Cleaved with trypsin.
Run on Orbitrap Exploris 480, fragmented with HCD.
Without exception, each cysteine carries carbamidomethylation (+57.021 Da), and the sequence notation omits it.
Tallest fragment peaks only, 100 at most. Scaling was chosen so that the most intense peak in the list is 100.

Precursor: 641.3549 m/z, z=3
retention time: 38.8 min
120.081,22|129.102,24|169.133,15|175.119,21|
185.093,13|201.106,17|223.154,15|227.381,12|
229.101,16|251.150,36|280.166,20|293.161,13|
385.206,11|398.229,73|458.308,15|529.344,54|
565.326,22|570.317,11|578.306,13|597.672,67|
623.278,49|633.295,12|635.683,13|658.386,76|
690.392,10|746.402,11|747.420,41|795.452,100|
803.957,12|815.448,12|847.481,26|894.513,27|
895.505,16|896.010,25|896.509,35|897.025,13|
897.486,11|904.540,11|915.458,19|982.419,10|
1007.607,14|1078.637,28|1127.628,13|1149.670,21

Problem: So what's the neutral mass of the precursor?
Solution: The value is 1921.043 Da, the product of (m/z − 1.00728) and 3.

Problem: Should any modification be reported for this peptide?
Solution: None.

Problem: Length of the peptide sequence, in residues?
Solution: 18 residues in total.

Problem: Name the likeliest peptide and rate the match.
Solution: MPSLSKEAALVHEALVAR (confident)

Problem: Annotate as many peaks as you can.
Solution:
y1 175.119
int. PS 185.093
a2 201.106
b2 229.101
int. PSLS 385.206
y7^2 398.229
y4 458.308
y5 529.344
y16^3 565.326
y17^3 597.672
precursor-NH3^3 635.683
y6 658.386
y14^2 747.420
y7 795.452
y15^2 803.957
y16^2 847.481
y8 894.513
y17^2 896.010
y17^2 13C 896.509
b9 915.458
y9 1007.607
y10 1078.637
b11 1127.628
y11 1149.670